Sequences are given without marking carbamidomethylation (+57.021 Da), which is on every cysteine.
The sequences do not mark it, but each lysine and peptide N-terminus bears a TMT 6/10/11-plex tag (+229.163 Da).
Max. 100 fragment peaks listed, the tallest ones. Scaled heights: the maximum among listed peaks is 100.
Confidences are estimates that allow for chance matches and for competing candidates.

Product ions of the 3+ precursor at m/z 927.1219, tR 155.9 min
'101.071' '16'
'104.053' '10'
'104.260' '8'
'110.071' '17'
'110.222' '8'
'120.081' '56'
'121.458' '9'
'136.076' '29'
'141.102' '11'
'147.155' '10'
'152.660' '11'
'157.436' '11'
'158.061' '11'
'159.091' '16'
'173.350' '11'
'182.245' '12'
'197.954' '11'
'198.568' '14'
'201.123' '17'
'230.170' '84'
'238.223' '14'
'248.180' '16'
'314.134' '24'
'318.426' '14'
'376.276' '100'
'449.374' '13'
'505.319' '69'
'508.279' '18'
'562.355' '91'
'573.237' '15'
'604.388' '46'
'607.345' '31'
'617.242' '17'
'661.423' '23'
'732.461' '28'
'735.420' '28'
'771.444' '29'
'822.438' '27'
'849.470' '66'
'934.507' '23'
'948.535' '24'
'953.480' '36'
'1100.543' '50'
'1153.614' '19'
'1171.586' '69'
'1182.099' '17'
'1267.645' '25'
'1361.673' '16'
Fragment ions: 376.276 is y1+; 562.355 is y2+; 230.170 is whole tag; 1171.586 is b8+; 120.081 is imm. F; 1100.543 is b7+; 953.480 is b6+; 607.345 is b3+; 732.461 is y4+; 822.438 is b5+; 314.134 is internal PTD; 661.423 is y3+; 508.279 is b2+; 617.242 is internal PTDTSD; 159.091 is imm. W; 101.071 is imm. Q; 104.053 is imm. M
Likeliest peptide: FMVQSMFAPTDTSDMEAVWK
Est. probability: 99%
Runners-up: nothing close
Modifications: only the fixed ones; Molecular formula: C119[13C]8H193N25[15N]2O36S3; Calculated monoisotopic mass: 2778.3473 Da; Precursor mass error: -1.2 ppm; Bonds covered: 10 of 19; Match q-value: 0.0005; Measured neutral mass: 2778.344 Da

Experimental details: Organism(s): Felis catus. Sample conditions: material: kidney medulla. Proteins were digested with trypsin. The instrument in this experiment was Orbitrap Fusion Lumos.